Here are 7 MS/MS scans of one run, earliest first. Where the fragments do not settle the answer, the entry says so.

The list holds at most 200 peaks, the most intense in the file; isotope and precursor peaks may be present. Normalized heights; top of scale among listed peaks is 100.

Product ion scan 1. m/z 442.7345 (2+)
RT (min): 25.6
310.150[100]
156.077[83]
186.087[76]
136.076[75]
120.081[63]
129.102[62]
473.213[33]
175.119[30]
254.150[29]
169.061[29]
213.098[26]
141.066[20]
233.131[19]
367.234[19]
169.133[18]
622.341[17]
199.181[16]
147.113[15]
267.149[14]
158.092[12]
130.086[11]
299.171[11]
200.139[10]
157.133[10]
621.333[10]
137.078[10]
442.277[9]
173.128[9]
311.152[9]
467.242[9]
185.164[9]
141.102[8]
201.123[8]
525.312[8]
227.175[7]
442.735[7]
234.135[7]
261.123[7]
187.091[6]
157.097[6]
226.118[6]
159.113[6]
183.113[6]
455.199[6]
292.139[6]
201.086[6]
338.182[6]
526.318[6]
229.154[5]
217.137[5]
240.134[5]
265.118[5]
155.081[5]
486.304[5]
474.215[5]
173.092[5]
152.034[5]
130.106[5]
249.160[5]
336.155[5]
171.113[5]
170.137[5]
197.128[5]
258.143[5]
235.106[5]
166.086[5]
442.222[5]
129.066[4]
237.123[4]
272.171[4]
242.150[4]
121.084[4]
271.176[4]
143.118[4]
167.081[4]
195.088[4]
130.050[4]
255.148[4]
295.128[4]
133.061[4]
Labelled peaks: 310.150 y3, 156.077 y1, 186.087 b2, 136.076 imm. Y, 473.213 y4, 169.061 b2-NH3, 213.098 y2, 199.181 int(II-CO), 158.092 a2, 299.171 b3, 137.078 imm. Y+i, 311.152 y3+i, 227.175 int(II), 442.735 precursor(2+), 261.123 int(YP), 187.091 b2+i, 292.139 y3-H2O, 155.081 int(PG), 474.215 y4+i, 271.176 a3, 195.088 y2-H2O
Putative IDs:
1. ANIIYPGH | near certain, 99%
Calculated monoisotopic mass: 883.4552 Da | Error: -0.9 ppm | Specificity: one end was not made by the enzyme

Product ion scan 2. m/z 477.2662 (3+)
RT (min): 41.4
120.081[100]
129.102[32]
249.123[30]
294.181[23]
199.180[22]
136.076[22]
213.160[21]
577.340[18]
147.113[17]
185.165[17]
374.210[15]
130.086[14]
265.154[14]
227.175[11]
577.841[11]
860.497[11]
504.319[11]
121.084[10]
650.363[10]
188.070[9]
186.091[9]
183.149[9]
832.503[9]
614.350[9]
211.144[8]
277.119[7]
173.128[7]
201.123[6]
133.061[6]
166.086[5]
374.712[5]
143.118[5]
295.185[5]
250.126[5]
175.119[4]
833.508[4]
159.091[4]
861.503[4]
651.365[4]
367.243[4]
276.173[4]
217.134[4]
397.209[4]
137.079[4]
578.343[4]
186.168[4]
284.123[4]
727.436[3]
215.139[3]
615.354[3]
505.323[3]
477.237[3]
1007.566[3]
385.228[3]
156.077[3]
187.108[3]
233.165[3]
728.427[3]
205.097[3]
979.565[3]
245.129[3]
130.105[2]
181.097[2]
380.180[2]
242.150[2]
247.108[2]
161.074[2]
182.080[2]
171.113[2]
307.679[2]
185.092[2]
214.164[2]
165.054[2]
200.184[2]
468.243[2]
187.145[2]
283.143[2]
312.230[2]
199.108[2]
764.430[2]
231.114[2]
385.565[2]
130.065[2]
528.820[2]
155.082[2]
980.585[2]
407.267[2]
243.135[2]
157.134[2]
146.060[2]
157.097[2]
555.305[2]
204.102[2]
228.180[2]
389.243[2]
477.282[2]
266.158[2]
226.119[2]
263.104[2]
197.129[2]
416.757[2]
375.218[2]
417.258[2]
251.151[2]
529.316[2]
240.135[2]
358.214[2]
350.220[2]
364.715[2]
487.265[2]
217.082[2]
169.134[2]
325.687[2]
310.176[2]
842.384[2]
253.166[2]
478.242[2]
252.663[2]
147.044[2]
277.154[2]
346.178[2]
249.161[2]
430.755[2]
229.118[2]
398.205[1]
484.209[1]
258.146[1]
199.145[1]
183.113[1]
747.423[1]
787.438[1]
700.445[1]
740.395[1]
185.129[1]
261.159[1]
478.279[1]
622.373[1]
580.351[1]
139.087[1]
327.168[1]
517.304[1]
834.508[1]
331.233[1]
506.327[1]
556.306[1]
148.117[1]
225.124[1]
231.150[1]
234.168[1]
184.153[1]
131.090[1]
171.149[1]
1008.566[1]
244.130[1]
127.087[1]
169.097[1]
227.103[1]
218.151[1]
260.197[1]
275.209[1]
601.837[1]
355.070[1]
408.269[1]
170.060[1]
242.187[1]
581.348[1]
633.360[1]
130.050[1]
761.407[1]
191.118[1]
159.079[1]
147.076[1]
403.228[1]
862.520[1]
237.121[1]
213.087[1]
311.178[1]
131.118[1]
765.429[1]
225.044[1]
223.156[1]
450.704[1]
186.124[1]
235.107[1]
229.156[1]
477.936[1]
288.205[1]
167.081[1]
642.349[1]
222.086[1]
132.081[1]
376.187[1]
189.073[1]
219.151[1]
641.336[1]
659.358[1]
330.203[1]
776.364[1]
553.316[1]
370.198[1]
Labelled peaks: 120.081 imm. F, 129.102 y1-H2O, 249.123 a2, 294.181 y2, 577.340 y10(2+), 147.113 y1, 130.086 y1-NH3, 577.841 y10(2+)+i, 504.319 y4, 121.084 imm. F+i, 650.363 int(PLRPGE), 277.119 b2, 295.185 y2+i, 250.126 a2+i, 651.365 int(PLRPGE)+i, 367.243 int(PLR), 276.173 y2-H2O, 397.209 int(GEPI), 578.343 y10(2+)+2i, 284.123 int(PGE), 505.323 y4+i, 385.228 y10(3+), 385.565 y10(3+)+i, 528.820 y9(2+), 407.267 y3, 529.316 y9(2+)+i, 358.214 int(PIF), 487.265 b4, 252.663 y4(2+), 277.154 y2-NH3, 346.178 a3, 787.438 y7, 506.327 y4+2i, 148.117 y1+i, 131.090 y1-NH3+i, 408.269 y3+i, 633.360 y5, 642.349 b11(2+), 641.336 int(PGEPIF)
Putative IDs:
1. FEPLRPGEPIFK | near certain, 99%
Calculated monoisotopic mass: 1428.7765 Da | Error: +0.2 ppm | Specificity: one end was not made by the enzyme

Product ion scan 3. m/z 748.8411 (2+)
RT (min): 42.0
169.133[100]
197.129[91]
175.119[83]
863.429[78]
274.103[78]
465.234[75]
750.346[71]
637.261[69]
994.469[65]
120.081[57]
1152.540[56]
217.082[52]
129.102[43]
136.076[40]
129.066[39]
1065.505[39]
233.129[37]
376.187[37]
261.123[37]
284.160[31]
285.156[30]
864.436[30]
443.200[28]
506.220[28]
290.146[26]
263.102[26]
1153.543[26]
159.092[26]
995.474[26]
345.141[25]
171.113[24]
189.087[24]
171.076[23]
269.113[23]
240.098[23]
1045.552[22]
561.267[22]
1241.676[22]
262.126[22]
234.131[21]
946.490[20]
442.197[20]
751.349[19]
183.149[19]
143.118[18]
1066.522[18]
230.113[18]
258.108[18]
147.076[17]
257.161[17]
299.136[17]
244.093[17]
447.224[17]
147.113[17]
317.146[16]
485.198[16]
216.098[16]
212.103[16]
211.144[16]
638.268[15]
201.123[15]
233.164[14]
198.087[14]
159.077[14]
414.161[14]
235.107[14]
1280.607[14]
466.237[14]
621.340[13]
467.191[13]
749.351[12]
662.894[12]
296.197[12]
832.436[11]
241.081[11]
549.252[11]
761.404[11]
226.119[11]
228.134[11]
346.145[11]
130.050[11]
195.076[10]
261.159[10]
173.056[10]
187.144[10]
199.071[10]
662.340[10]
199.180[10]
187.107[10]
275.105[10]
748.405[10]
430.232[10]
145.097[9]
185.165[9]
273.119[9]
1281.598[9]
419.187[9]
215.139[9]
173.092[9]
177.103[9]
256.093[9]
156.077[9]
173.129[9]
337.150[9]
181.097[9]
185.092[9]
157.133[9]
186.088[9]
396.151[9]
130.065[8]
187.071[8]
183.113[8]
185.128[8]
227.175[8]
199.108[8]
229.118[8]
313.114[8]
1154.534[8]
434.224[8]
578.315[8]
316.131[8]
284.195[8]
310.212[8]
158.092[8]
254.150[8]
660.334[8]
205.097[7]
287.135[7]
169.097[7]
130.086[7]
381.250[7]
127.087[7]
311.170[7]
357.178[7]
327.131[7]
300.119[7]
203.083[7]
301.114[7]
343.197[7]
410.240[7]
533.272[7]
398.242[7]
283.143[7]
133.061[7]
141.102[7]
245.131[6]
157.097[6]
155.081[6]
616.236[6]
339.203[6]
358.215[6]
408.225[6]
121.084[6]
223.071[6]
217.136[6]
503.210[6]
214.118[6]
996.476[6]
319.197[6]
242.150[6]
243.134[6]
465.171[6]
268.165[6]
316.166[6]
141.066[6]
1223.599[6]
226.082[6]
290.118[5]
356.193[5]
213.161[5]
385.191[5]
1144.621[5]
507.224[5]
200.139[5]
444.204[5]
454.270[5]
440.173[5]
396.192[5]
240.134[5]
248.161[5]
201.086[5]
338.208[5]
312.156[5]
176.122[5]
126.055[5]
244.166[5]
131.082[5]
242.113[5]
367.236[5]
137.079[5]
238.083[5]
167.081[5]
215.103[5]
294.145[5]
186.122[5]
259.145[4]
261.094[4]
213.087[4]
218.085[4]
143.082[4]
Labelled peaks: 175.119 y1, 863.429 y7, 274.103 b3, 637.261 y5, 994.469 y8, 1152.540 y10, 217.082 b2, 1065.505 y9, 864.436 y7+i, 506.220 y4, 290.146 y2, 1153.543 y10+i, 995.474 y8+i, 345.141 b4, 189.087 a2, 230.113 int(ASA), 244.093 int(DGA), 317.146 a4, 485.198 b6-H2O, 216.098 int(GAS), 212.103 int(ASA-H2O), 638.268 y5+i, 198.087 int(GAS-H2O), 414.161 b5-H2O, 1280.607 y12, 346.145 b4+i, 199.071 b2-H2O, 275.105 b3+i, 273.119 y2-NH3, 419.187 y3, 256.093 b3-H2O, 158.092 y1-NH3, 287.135 int(GASA), 327.131 b4-H2O, 616.236 b7-H2O, 358.215 int(MLI), 503.210 b6, 996.476 y8+2i, 316.166 int(AML), 290.118 int(SAM), 507.224 y4+i, 176.122 y1+i, 218.085 b2+i
Putative IDs:
1. TDGASAMLIMSEDR | near certain, 99%
Calculated monoisotopic mass: 1495.6647 Da | Error: +2.0 ppm | Specificity: one end was not made by the enzyme

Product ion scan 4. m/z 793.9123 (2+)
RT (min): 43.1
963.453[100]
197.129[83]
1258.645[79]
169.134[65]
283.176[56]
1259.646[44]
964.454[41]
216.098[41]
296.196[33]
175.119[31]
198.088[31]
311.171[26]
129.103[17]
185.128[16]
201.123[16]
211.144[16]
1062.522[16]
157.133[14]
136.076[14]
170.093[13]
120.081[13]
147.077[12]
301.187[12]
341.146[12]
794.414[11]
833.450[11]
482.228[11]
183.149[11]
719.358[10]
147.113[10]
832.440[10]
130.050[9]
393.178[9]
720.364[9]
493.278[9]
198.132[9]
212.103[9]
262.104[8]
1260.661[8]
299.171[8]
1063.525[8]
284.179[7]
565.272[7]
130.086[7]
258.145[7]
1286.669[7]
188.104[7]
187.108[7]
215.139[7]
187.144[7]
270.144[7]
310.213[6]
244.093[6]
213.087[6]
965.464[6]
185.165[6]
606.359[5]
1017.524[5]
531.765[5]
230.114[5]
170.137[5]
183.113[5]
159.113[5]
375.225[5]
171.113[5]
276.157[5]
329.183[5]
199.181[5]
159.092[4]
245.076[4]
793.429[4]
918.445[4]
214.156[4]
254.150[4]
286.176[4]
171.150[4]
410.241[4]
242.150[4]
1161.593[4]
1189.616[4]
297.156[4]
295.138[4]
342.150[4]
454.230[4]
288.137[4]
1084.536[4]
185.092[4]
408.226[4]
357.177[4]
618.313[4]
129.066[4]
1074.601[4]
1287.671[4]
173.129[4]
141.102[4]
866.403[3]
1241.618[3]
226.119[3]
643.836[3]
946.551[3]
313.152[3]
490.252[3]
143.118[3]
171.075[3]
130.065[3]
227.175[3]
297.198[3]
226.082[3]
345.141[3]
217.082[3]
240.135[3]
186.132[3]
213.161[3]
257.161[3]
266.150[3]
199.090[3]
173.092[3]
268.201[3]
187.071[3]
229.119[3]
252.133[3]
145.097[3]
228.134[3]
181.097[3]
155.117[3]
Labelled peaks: 963.453 y8, 1258.645 y11, 1259.646 y11+i, 964.454 y8+i, 216.098 b3, 296.196 int(PVV), 175.119 y1, 198.088 b3-H2O, 311.171 b4-H2O, 1062.522 y9, 120.081 imm. F, 301.187 a4, 482.228 y8(2+), 1063.525 y9+i, 565.272 y4, 188.104 a3, 270.144 int(PTA), 310.213 int(IPV), 965.464 y8+2i, 606.359 b7-H2O, 531.765 y9(2+), 329.183 b4, 1161.593 y10, 408.226 b5-H2O, 866.403 y7, 1241.618 y11-NH3, 297.198 int(PVV)+i, 199.090 b3-H2O+i, 252.133 int(PTA-H2O)
Putative IDs:
1. GGTIPVVPTAEFQDR | near certain, 99%
Calculated monoisotopic mass: 1585.8100 Da | Error: +0.0 ppm | Specificity: one end was not made by the enzyme

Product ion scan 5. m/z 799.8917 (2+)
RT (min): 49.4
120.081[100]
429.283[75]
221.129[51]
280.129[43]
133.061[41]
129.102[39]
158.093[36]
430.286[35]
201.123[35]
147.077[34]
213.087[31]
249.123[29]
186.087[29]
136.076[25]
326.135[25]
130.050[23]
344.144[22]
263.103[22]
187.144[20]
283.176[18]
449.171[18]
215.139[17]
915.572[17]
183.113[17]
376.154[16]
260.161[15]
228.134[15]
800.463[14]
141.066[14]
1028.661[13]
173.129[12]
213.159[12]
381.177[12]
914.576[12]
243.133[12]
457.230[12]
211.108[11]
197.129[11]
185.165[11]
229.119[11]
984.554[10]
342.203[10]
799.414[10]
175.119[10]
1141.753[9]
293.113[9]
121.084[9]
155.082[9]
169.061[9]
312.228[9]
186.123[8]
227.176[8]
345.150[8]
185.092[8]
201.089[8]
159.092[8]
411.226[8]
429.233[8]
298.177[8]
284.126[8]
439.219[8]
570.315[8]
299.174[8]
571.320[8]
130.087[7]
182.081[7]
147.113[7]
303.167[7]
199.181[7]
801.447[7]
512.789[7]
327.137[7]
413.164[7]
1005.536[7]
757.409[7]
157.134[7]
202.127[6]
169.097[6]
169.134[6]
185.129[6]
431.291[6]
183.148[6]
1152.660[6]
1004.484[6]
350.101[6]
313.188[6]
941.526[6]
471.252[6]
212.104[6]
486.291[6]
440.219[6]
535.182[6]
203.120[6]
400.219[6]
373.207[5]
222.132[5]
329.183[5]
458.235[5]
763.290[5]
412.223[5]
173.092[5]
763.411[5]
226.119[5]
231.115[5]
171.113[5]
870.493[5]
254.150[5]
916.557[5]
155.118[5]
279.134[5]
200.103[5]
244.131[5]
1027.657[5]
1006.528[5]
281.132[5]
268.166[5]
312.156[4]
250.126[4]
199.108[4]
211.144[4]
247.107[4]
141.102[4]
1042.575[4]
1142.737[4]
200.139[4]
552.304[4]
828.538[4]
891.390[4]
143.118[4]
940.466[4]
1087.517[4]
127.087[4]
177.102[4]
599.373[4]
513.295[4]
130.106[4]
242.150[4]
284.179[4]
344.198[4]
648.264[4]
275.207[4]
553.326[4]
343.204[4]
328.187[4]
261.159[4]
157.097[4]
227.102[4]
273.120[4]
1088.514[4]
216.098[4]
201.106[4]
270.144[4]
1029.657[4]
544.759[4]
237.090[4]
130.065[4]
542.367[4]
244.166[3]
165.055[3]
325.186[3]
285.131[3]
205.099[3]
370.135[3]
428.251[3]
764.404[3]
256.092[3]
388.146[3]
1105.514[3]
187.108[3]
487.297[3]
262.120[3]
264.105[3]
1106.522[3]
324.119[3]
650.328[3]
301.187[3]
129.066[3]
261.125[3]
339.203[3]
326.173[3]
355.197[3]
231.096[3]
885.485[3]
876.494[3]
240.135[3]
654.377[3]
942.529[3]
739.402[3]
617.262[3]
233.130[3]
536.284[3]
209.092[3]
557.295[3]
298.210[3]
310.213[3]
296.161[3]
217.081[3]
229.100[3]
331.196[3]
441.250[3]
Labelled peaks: 120.081 imm. F, 280.129 y2, 133.061 y1, 158.093 a2, 186.087 b2, 263.103 y2-NH3, 376.154 int(DM[+15.9949]I), 381.177 y3, 121.084 imm. F+i, 169.061 b2-NH3, 350.101 int(SDM[+15.9949]), 535.182 b5, 763.290 b7, 281.132 y2+i, 891.390 b8, 1087.517 b10-H2O, 648.264 b6, 273.120 b3, 1088.514 b10-H2O+i, 370.135 b4-H2O, 256.092 b3-NH3, 388.146 b4, 1105.514 b10, 262.120 y2-H2O, 264.105 y2-NH3+i, 1106.522 b10+i
Putative IDs:
1. NASDM[+15.9949]IDKLTLTFN | near certain, 99%
Calculated monoisotopic mass: 1597.7658 Da | Error: +1.9 ppm | Specificity: one end was not made by the enzyme

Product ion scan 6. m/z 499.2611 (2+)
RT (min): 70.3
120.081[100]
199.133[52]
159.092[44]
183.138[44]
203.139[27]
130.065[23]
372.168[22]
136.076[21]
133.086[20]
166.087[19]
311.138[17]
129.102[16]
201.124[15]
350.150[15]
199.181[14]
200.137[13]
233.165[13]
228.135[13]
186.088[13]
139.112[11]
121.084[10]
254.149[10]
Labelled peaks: nothing assigned
Putative IDs: none found

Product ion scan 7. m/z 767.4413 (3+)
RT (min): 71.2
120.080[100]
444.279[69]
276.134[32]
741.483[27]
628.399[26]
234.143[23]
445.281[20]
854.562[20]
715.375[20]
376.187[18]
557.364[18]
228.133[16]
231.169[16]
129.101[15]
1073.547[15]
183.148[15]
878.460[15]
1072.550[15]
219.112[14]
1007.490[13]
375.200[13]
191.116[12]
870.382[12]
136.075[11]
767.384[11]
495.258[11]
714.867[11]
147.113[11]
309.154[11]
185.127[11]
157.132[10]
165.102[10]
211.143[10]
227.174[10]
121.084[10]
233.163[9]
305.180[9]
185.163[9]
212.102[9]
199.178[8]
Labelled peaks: 120.080 imm. F, 444.279 y4, 276.134 int(FQ), 741.483 y7, 628.399 y6, 234.143 y2, 445.281 y4+i, 854.562 y8, 557.364 y5, 228.133 int(QV), 129.101 y1-H2O, 1073.547 b10+i, 183.148 int(LP-CO), 1072.550 b10, 219.112 int(AF), 375.200 int(FQV), 191.116 int(AF-CO), 714.867 b13-H2O(2+), 147.113 y1, 185.127 b2, 157.132 a2, 211.143 int(LP), 227.174 int(LL), 121.084 imm. F+i, 199.178 int(LL-CO)
Putative IDs:
1. LATEKLEDTAFQVLLALPLSK | very likely, 90%
Calculated monoisotopic mass: 2299.3039 Da | Error: -0.8 ppm | Specificity: one end was not made by the enzyme

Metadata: Material from Mus musculus was analysed. Sample conditions: material: kidney mitochondrial membranes; genotype: Ndufs4 knockout (-/-); health: Leigh syndrome model; time: age 4-5 weeks. Proteolysis: trypsin. The fragmentation method was HCD, and the measurements were made on Q Exactive HF.